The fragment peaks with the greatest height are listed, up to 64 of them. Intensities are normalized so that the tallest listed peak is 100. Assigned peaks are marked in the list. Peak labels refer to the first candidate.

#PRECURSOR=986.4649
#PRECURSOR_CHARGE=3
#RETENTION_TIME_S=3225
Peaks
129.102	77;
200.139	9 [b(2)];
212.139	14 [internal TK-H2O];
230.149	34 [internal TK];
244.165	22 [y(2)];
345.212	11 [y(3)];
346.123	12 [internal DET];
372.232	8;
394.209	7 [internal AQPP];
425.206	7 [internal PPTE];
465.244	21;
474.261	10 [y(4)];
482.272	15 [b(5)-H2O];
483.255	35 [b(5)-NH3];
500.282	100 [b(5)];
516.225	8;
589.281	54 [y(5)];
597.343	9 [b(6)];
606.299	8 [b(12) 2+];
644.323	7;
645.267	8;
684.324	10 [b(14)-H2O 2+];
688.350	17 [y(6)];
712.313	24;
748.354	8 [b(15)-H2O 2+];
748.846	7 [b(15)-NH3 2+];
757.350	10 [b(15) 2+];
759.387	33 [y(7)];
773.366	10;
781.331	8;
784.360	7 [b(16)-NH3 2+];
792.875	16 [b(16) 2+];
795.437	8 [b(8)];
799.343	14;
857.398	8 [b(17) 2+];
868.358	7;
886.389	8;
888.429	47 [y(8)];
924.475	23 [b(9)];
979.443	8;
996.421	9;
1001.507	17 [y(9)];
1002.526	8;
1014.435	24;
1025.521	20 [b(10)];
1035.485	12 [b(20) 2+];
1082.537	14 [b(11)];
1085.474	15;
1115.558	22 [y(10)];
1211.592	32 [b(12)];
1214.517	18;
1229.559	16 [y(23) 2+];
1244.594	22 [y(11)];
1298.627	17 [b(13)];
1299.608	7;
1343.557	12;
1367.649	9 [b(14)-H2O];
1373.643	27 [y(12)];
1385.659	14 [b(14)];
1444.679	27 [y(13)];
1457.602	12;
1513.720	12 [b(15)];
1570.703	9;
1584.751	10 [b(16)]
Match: KATAQPPTETGESSQAEENIEAVDETKP
Match confidence: 99%
Also possible: none close
Precursor error: -1.9 ppm
Intensity explained: 72%
Cleavages seen: 22 of 27
Protein: Neuromodulin (GAP43, P17677)
Residues: 190-217
Taxon: Homo sapiens
Neutral mass: 2956.373 Da

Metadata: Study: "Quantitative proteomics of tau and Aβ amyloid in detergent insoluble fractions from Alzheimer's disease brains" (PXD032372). The biological material was derived from Homo sapiens. Conditions of this sample: material: frontal cortex; clinical group: Alzheimer's disease. The sample was digested using Lys-N. Fragmentation: HCD; instrument: Orbitrap Eclipse.